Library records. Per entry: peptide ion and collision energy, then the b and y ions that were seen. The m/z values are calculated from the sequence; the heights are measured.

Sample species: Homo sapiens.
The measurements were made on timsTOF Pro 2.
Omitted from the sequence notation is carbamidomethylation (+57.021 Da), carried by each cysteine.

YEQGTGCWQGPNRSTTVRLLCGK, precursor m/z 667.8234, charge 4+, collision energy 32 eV
    1124.557, 226 = y20^2
    1096.519, 156 = b19^2
    1096.047, 403 = y19^2
    1045.523, 221 = y18^2
    1017.012, 418 = y17^2
    982.372, 271 = b8
    946.550, 203 = y8
    936.997, 535 = y16^2
    845.503, 121 = y7
    843.957, 503 = y15^2
    796.293, 126 = b7
    779.928, 803 = y14^2
    751.417, 174 = y13^2
    645.869, 303 = y11^2
    636.262, 224 = b6
    590.333, 29 = y5
    579.241, 350 = b5
    478.193, 591 = b4
    473.779, 456 = y8^2
    423.255, 68 = y7^2
    421.172, 468 = b3
    364.165, 326 = y3
    293.113, 1000 = b2

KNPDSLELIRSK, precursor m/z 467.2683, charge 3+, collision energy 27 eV
    945.573, 554 = y8
    745.457, 684 = y6
    655.341, 432 = b6
    636.351, 669 = y11^2
    616.414, 734 = y5
    542.257, 417 = b5
    503.330, 856 = y4
    455.225, 597 = b4
    390.246, 1000 = y3

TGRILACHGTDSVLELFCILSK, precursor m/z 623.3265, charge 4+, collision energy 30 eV
    1182.568, 103 = b11
    1122.623, 156 = y9
    1088.561, 130 = y19^2
    1072.535, 194 = b19^2
    1015.993, 172 = b18^2
    1009.539, 401 = y8
    966.494, 93 = b9
    935.978, 170 = b17^2
    909.472, 128 = b8
    880.496, 356 = y7
    862.443, 314 = b16^2
    805.901, 974 = b15^2
    772.413, 65 = b7
    767.412, 708 = y6
    741.380, 800 = b14^2
    712.379, 192 = y12^2
    684.838, 411 = b13^2
    635.304, 1000 = b12^2
    620.344, 646 = y5
    612.383, 107 = b6
    591.788, 757 = b11^2
    561.815, 263 = y9^2
    541.346, 243 = b5
    534.274, 263 = b10^2
    505.273, 360 = y8^2
    483.751, 190 = b9^2
    460.313, 231 = y4
    440.752, 178 = y7^2
    384.210, 512 = y6^2
    347.229, 206 = y3
    234.145, 251 = y2

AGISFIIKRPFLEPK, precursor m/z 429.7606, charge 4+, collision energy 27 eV
    1240.778, 489 = y10
    1127.693, 541 = y9
    1014.609, 526 = y8
    737.943, 1000 = y12^2
    730.413, 771 = y6
    694.427, 859 = y11^2
    244.166, 778 = y2

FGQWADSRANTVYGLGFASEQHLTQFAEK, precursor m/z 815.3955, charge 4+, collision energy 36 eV
    1388.680, 383 = y12
    1333.628, 286 = b12
    1234.560, 480 = b11
    1230.611, 344 = y10
    1079.503, 305 = b20^2
    1019.469, 364 = b9
    1013.007, 545 = y18^2
    973.510, 487 = y8
    963.473, 545 = y17^2
    881.942, 292 = y16^2
    862.413, 435 = b16^2
    853.431, 279 = y15^2
    836.451, 591 = y7
    796.889, 805 = y14^2
    777.360, 292 = b14^2
    768.378, 1000 = y13^2
    748.849, 662 = b13^2
    723.367, 292 = y6
    659.325, 838 = y11^2
    622.320, 468 = y5
    617.784, 506 = b11^2
    615.809, 870 = y10^2
    590.272, 364 = b5
    519.235, 559 = b4
    494.261, 610 = y4
    487.259, 708 = y8^2
    333.156, 565 = b3

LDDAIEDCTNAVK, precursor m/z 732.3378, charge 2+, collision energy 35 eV
    1350.584, 160 = y12
    1235.557, 239 = y11
    1218.494, 124 = b11
    1147.457, 189 = b10
    1120.530, 310 = y10
    1049.493, 540 = y9
    936.409, 778 = y8
    807.367, 451 = y7
    772.336, 270 = b7
    692.340, 313 = y6
    657.309, 172 = b6
    532.309, 179 = y5
    528.266, 465 = b5
    431.261, 313 = y4
    415.182, 1000 = b4
    344.145, 296 = b3
    317.218, 243 = y3
    246.181, 279 = y2
    229.118, 143 = b2
    147.113, 21 = y1